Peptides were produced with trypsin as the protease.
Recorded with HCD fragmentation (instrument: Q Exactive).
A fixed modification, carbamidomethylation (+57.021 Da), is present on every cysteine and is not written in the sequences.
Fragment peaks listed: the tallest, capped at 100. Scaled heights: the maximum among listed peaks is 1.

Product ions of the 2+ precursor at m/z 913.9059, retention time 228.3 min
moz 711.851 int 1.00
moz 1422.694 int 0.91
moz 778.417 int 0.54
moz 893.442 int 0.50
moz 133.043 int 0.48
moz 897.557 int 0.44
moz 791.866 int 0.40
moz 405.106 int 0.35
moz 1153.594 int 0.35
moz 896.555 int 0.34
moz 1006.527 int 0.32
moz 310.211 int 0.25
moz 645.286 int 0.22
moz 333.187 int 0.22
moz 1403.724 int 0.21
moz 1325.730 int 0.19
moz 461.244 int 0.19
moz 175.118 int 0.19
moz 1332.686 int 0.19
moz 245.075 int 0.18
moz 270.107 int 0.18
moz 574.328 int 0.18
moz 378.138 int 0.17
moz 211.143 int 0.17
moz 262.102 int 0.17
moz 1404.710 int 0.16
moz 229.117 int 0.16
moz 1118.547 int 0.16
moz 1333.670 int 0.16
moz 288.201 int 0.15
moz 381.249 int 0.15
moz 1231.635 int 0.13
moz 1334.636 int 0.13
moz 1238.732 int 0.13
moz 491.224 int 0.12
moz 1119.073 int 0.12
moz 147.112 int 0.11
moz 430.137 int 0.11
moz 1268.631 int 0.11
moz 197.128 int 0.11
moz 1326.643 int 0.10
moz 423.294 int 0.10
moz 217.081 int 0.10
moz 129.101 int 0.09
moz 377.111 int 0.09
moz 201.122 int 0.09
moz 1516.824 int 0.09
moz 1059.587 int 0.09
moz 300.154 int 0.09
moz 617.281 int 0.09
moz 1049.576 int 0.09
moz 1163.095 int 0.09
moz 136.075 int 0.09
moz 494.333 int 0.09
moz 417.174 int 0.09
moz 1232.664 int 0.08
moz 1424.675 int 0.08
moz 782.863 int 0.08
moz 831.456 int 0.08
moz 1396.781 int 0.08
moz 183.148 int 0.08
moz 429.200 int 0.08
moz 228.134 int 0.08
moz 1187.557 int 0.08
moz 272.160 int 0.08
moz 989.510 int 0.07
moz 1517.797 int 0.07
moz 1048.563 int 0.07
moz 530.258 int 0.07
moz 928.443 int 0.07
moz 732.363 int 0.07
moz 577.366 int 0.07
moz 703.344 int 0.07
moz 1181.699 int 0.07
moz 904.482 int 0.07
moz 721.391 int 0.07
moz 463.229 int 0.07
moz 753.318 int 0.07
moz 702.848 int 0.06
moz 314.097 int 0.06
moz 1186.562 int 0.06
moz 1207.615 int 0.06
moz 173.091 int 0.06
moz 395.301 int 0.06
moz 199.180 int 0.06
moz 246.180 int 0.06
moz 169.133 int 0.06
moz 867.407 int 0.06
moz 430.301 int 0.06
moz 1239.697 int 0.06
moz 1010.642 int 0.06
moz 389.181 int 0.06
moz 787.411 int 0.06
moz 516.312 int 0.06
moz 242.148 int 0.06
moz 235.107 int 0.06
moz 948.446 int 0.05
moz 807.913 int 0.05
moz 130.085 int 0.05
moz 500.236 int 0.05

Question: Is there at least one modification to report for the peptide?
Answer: No, none to report.

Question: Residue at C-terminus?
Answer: It is arginine (R).

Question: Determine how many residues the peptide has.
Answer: Peptide length = 16 residues.

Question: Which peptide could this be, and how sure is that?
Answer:
1. DECPGDFLDGFLQGTR, 99%

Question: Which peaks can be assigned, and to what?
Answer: y1 (175.12), y3 (333.19), y4 (461.24), y5 (574.33), y6 (721.39), y7 (778.42), y8 (893.44), y9 (1006.53), y10 (1153.59), y11 (1268.63), y13 (1422.69), y13(2+) (711.85), y14(2+) (791.87), b2 (245.08), b3 (405.11), y13-18(2+) (702.85), y13-17(2+) (703.34), y14-18(2+) (782.86), a2 (217.08), a3 (377.11), int LD-28 (201.12), int LD (229.12), int LQ (242.15), int PGD (270.11), int PGDF (417.17), int CPGD (430.14), int PGDFL (530.26), int PGDFLD (645.29), immonium C(cam) (133.04)

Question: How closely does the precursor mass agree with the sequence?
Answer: Calculated m/z 913.9043 implies an error of +1.7 ppm.